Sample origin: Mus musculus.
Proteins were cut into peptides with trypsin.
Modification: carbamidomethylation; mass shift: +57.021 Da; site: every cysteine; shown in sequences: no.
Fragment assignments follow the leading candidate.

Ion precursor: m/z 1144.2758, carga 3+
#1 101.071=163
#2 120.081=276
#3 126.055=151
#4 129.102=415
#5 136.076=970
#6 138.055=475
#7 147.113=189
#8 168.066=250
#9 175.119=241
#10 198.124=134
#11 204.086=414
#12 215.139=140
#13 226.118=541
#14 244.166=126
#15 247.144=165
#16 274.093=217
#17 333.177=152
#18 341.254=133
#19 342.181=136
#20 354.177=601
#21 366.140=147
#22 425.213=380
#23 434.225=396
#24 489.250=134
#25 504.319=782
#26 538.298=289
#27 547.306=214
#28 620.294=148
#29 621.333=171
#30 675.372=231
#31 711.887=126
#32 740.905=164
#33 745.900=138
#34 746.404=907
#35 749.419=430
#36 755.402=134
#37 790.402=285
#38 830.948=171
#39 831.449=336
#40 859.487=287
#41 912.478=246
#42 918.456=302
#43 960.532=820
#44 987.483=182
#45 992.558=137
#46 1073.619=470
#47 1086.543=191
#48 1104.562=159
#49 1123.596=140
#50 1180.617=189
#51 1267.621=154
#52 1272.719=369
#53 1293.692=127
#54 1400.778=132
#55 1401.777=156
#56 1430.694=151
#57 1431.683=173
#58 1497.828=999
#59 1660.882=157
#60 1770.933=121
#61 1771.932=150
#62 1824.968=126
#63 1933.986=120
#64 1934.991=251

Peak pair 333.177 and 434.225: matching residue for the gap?
Subtraction gives 101.048, which matches the residue mass of threonine (T) (101.048).

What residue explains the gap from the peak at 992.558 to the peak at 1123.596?
The match is methionine (M): gap 131.038, residue mass 131.040.

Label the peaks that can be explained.
y1+ +K at 147.11 | y3+ +GE at 333.18 | y4+ +T at 434.23 | y5+ +I at 547.31 | y6+ +Q at 675.37 | y7+ +A at 746.40 | y8+ +I at 859.49 | y9+ +T at 960.53 | y10+ +I at 1073.62 | y12+ +QA at 1272.72 | y13+ +Q at 1400.78 | y14+ +P at 1497.83 | y14++ at 749.42 | y15+ +Y at 1660.88 | y15++ at 830.95 | y16++ +Y at 912.48 | b3+ +KLV at 341.25 | b4+ +Y at 504.32 | b8+ at 992.56 | b9+ +M at 1123.60 | b10+ +G at 1180.62 | b11+ +L at 1293.69 | b16+ at 1770.93 | b17+ +Y at 1933.99 | y1-H2O+ at 129.10 | y14-NH3++ at 740.91 | b14-H2O++ at 745.90 | int PQ-CO at 198.12 | int IT at 215.14 | int PQ at 226.12 | int PPF at 342.18 | int PQQ at 354.18 | int PQQA at 425.21 | int PPFF at 489.25 | int PQQAI at 538.30 | int PPFFM at 620.29 | Imm-Q at 101.07 | Imm-F at 120.08 | Imm-Y at 136.08 | y15++ isotope at 831.45 | y13+ isotope at 1401.78 | b16+ isotope at 1771.93 | b17+ isotope at 1934.99

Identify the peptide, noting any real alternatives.
KLVYPPFFMGLGASVYYPQQAITIAQITGEK
Match probability: 99%

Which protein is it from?
MICOS complex subunit Mic26 (Apoo, Q9DCZ4), residues 135 to 165.

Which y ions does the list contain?
y1, y3, y4, y5, y6, y7, y8, y9, y10, y12, y13, y14, y15 and y16.

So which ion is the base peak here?
The annotation at m/z 1497.828 is y14+, which stands for the last 14 residues (PQQAITIAQITGEK), charge 1+.